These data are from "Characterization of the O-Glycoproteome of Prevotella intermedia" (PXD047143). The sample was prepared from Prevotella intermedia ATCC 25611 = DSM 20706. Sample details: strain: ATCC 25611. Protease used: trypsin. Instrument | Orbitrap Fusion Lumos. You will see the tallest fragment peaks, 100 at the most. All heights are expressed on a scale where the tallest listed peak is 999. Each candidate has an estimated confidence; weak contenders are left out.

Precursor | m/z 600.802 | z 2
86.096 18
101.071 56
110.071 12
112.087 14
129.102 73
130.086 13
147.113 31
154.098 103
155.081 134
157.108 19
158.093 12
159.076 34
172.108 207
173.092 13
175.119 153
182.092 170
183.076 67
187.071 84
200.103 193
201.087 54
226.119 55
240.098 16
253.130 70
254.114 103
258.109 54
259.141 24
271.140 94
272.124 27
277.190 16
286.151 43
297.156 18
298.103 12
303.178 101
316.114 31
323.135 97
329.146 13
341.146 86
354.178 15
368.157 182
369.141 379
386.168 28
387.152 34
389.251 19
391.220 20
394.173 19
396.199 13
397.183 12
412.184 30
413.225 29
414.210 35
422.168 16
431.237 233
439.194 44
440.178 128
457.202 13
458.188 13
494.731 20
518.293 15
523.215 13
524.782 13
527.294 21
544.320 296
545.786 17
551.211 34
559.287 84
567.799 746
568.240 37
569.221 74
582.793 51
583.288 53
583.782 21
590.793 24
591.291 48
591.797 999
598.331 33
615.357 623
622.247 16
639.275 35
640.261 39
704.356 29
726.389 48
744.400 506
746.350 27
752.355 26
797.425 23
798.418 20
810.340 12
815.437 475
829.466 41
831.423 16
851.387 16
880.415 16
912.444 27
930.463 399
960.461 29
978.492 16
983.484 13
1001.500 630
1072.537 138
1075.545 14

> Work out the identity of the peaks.
175.119 y1 +R, 303.178 y2 +Q, 431.237 y3 +Q, 544.320 y4 +L, 615.357 y5 +A, 744.400 y6 +E, 815.437 y7 +A, 930.463 y8 +D, 1001.500 y9 +A, 1072.537 y10 +A, 200.103 b2 +QA, 271.140 b3 +A, 386.168 b4 +D, 457.202 b5 +A, 157.108 y1-H2O, 158.093 y1-NH3, 286.151 y2-NH3, 413.225 y3-H2O, 414.210 y3-NH3, 527.294 y4-NH3, 598.331 y5-NH3, 726.389 y6-H2O, 797.425 y7-H2O, 798.418 y7-NH3, 983.484 y9-H2O, 182.092 b2-H2O, 183.076 b2-NH3, 253.130 b3-H2O, 254.114 b3-NH3, 368.157 b4-H2O, 369.141 b4-NH3, 439.194 b5-H2O, 440.178 b5-NH3, 568.240 b6-H2O, 569.221 b6-NH3, 639.275 b7-H2O, 640.261 b7-NH3, 752.355 b8-H2O, 880.415 b9-H2O, 101.071 a1, 172.108 a2, 591.797 precursor-H2O²⁺, 159.076 internal AD-CO, 173.092 internal AE-CO, 187.071 internal AD, 201.087 internal AE, 258.109 internal AAD, 272.124 internal AEA, 298.103 internal DAE-H2O, 316.114 internal DAE, 329.146 internal AADA, 387.152 internal ADAE, 86.096 L/I immonium, 112.087 R-NH3 immonium

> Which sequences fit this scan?
QAADAEALQQR
Estimated probability: 99%
Runners-up: none found

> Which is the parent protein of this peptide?
OmpH family outer membrane protein (CLI71_11440, A0A2A6ECJ3), residues 118 to 128 (other genes whose proteins hold it: 2).

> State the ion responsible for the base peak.
m/z 591.797 is labelled precursor-H2O²⁺, which refers to the whole peptide after loss of water.